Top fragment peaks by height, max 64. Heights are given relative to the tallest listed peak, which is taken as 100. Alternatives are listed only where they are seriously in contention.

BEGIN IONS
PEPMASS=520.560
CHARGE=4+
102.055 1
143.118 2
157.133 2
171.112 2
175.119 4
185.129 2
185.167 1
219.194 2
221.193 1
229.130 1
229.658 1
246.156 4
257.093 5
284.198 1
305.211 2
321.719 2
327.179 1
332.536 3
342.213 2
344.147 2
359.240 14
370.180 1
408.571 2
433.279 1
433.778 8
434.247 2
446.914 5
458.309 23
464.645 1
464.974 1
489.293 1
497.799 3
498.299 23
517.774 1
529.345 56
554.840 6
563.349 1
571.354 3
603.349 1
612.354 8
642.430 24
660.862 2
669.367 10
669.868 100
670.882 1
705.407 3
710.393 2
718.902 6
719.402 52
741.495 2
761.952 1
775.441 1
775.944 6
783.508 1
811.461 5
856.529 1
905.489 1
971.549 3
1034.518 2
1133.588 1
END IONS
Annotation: 175.12 = y1+ +R | 246.16 = y2+ +A | 359.24 = y3+ +L | 458.31 = y4+ +V | 229.66 = y4++ | 529.35 = y5+ +A | 642.43 = y6+ +I | 321.72 = y6++ | 741.50 = y7+ +V | 856.53 = y8+ +D | 971.55 = y9+ +D | 434.25 = b1+ +[+304.2054]-E | 433.78 = b2++ +K[+304.2054] | 498.30 = b3++ +E | 554.84 = b4++ +I | 612.35 = b5++ +D | 669.87 = b6++ +D | 719.40 = b7++ +V | 775.94 = b8++ +I | 811.46 = b9++ +A | 229.13 = y2-NH3+ | 342.21 = y3-NH3+ | 489.29 = b3-H2O++ | 603.35 = b5-H2O++ | 660.86 = b6-H2O++ | 710.39 = b7-H2O++ | 143.12 = internal AV-CO | 157.13 = internal IA-CO | 171.11 = internal AV | 185.13 = internal IA | 284.20 = internal VIA | 344.15 = internal IDD | 102.06 = imm. E | 305.21 = cleaved tag
Possible sequences:
1. [+304.2054]-EK[+304.2054]EIDDVIAVLAR (confidence 99%)
PTMs: an iTRAQ 8-plex tag on the N-terminus and an iTRAQ 8-plex tag on K2; Intensity explained: 86%; Protein: ATP-dependent clp protease ATP-binding subunit (clpC, A0A6B9XNB8); Observed mass: 2078.211 Da; Order not fixed by the main ion series: none

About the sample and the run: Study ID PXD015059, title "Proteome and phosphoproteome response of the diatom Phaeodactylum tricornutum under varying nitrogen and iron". The sample was obtained from Phaeodactylum tricornutum. The sample: material: cells. Peptides were produced with trypsin as the protease. Tandem mass spectra were obtained on LTQ Orbitrap Velos.